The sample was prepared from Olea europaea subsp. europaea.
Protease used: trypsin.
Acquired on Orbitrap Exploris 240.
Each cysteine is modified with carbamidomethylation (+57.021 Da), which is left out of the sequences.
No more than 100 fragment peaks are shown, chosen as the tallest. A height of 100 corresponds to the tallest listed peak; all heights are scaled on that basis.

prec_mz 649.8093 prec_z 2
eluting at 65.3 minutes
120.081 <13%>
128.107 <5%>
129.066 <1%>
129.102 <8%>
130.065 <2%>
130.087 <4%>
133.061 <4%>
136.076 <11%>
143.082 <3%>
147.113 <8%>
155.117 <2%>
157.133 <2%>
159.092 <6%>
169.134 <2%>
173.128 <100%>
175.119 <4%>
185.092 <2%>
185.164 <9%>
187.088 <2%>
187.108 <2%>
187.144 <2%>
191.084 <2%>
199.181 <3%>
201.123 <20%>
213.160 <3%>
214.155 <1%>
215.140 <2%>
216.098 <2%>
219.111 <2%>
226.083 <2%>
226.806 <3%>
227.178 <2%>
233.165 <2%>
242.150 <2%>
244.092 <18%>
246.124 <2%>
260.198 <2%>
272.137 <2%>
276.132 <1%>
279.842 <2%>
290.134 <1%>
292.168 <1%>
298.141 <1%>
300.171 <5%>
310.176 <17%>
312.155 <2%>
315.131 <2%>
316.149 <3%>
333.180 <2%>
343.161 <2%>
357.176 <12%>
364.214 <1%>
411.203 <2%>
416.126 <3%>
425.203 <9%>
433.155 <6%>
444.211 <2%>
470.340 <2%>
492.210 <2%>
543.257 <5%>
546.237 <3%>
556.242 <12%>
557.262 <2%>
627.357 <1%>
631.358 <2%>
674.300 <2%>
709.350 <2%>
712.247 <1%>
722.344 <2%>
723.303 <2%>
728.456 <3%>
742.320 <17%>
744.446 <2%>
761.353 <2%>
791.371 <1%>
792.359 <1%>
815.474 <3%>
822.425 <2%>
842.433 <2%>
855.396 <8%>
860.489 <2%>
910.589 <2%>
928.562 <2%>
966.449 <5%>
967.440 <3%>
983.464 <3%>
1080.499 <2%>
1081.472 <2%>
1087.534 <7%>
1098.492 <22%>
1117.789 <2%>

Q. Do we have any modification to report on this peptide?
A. No, none.

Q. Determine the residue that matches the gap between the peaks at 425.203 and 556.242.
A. A residue mass of 131.040, that of methionine (M), matches the observed gap of 131.039.

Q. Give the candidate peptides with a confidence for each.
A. {"TVDQLWMDYK": "almost certain, 99%"}

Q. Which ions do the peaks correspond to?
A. 129.102 -> y(1)-18 | 130.087 -> y(1)-17 | 136.076 -> imm. Y | 147.113 -> y(1) | 159.092 -> imm. W | 173.128 -> a(2) | 201.123 -> b(2) | 214.155 -> internal-QL-28 | 216.098 -> internal-DQ-28 | 242.150 -> internal-QL | 244.092 -> internal-DQ | 292.168 -> y(2)-18 | 298.141 -> b(3)-18 | 300.171 -> internal-LW | 310.176 -> y(2) | 316.149 -> b(3) | 343.161 -> internal-VDQ | 357.176 -> internal-DQL | 425.203 -> y(3) | 433.155 -> internal-WMD | 444.211 -> b(4) | 543.257 -> internal-DQLW | 546.237 -> internal-LWMD | 556.242 -> y(4) | 742.320 -> y(5) | 966.449 -> y(7)-17 | 983.464 -> y(7) | 1081.472 -> y(8)-17 | 1098.492 -> y(8)

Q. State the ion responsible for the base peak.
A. For m/z 173.128, the assignment is a(2): the first 2 residues (TV), charge 1+, minus CO.

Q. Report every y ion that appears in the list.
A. y1, y2, y3, y4, y5, y7 and y8.